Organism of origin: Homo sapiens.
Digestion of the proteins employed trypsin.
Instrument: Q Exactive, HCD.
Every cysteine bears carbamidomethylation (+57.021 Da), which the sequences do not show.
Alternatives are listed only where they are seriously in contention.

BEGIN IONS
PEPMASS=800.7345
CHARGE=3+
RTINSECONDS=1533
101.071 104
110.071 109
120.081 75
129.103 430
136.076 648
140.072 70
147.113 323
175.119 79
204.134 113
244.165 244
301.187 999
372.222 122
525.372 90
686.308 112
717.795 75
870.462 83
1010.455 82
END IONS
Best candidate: KPQTVAASSIYSM[+15.9949]YTQQQAPGK - toss-up
Observed mass: 2399.182 Da
What each peak is:
m/z 147.113: y(1)
m/z 204.134: y(2)
m/z 301.187: y(3)
m/z 372.222: y(4)
m/z 870.462: b(9)
m/z 129.103: y(1)-H2O
m/z 101.071: immonium Q
m/z 136.076: immonium Y